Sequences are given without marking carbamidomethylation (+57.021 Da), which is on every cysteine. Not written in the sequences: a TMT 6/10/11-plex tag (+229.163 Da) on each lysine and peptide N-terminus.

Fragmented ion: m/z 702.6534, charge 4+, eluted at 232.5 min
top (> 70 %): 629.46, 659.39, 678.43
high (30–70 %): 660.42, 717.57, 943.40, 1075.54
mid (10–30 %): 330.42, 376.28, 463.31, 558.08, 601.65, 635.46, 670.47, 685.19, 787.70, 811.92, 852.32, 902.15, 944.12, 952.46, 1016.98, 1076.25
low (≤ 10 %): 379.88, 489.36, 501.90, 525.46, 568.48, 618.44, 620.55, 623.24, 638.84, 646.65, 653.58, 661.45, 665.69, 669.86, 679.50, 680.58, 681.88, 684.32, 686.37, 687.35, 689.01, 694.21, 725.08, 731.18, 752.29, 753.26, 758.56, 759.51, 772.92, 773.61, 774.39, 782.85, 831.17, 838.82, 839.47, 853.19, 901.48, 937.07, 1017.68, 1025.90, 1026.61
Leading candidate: LPLEHLVEDQVAEVTFVPVSK (0.99)
Formula: C124[13C]8H213N27[15N]2O37; Intensity explained: 35%; Backbone bonds with an ion: 9 of 20; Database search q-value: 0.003; Protein match: Selenocysteine lyase (Scly, Q68FT9); Location: 138-158; Organism: Rattus norvegicus; Precursor neutral mass: 2806.584 Da; Order not shown by the fragments: L1-V11, P18-V19
Marked peaks: 376.28 = y1 +K | 463.31 = y2 +S | 659.39 = y4 +PV | 330.42 = y4²⁺ | 758.56 = y5 +V | 653.58 = y10²⁺ | 752.29 = b11²⁺ | 787.70 = b12²⁺ +A | 852.32 = b13²⁺ +E | 901.48 = b14²⁺ +V | 952.46 = b15²⁺ +T | 1025.90 = b16²⁺ +F | 1075.54 = b17²⁺ +V | 525.46 = a3 | 660.42 = y4 M+1 | 759.51 = y5 M+1

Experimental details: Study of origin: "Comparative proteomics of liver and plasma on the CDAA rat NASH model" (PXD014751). Sample origin: Rattus norvegicus. Experimental condition: strain: Han Wistar (RjHan:WI); time: 12 weeks on diet; diet: CDAA and CSAA animals mixed in one TMT plex. Enzyme: trypsin. The measurements used Orbitrap Fusion Lumos as the mass spectrometer and CID for fragmentation. Fragment tolerance: 0.5 m/z.